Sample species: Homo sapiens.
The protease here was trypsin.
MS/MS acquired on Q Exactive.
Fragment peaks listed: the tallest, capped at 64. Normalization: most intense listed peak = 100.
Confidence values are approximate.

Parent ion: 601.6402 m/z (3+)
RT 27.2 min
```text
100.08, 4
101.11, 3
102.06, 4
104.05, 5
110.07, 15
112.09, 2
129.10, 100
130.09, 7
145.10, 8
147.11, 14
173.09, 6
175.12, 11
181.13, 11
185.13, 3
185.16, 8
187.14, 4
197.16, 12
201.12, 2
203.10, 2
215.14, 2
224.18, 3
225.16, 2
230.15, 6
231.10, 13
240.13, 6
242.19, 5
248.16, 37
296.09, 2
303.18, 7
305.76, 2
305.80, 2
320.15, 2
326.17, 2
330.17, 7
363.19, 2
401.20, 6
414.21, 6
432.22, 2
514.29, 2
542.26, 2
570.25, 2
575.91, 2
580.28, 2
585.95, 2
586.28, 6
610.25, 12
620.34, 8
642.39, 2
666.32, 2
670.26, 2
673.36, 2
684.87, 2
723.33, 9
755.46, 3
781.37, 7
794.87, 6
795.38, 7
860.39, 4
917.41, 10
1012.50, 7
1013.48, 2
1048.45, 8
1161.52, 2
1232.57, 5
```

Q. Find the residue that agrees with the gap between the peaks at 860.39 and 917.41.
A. Observed 57.02, residue mass 57.02, matched to glycine (G).

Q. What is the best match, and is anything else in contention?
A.
1. KITEVALMGHLSC[Carbamidomethyl]DTK (high)

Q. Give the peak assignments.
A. a1 = 101.11, imm(E) = 102.06, imm(M) = 104.05, imm(H) = 110.07, y1-H2O = 129.10, y1-NH3 = 130.09, y1 = 147.11, y3-H2O^2 = 173.09, b2-H2O = 224.18, b2-NH3 = 225.16, y2-H2O = 230.15, b2 = 242.19, y2 = 248.16, int(TEV) = 330.17, y3 = 363.19, int(TEVA) = 401.20, y5 = 610.25, b6 = 642.39, y12^2 = 666.32, y6 = 723.33, b7 = 755.46, y14^2 = 781.37, y7 = 860.39, y8 = 917.41, y9 = 1048.45, y11 = 1232.57

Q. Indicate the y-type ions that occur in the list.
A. y1, y2, y3, y5, y6, y7, y8, y9, y11, y12 and y14.

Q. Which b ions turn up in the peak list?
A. b2, b6 and b7.

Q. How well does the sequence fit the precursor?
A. From the calculated m/z, 601.6428, an error of -4.4 ppm follows.